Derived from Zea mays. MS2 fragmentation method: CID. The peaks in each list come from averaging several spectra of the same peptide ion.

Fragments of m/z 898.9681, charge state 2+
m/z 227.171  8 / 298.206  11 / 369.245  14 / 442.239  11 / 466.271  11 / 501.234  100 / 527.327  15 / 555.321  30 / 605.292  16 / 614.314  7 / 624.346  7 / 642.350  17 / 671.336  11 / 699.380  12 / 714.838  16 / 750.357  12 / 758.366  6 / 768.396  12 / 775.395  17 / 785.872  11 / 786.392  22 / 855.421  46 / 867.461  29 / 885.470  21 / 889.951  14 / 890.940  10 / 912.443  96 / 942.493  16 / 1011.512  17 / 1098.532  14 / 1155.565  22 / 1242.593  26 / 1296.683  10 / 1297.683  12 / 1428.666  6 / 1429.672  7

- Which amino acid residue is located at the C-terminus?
  R, arginine.

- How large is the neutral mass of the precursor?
  By the relation M = (m/z − 1.00728) × 2, M is 1795.922 Da.

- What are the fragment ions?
  227.17: b2+, 298.21: b3+, 369.25: b4+, 442.24: int. LAAW, 501.23: y5+, 527.33: a5+, 555.32: b5+, 614.31: y6+, 624.35: b6-H2O+, 642.35: b6+, 671.34: y7+, 699.38: b7+, 714.84: y15++, 750.36: y16++, 758.37: y8+, 768.40: b8-H2O+, 785.87: y17++, 786.39: b8+, 855.42: y9+, 867.46: b9-H2O+, 885.47: b9+, 889.95: precursor-H2O++, 912.44: y10+, 942.49: b10+, 1011.51: y11+, 1098.53: y12+, 1155.57: y13+, 1242.59: y14+, 1296.68: b14+, 1297.68: b14+ M+1, 1428.67: y15+, 1429.67: y15+ M+1

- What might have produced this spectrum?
  * ILAAWSGSVGPSGLPGDGR: 99%

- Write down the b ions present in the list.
  b2, b3, b4, b5, b6, b7, b8, b9, b10 and b14.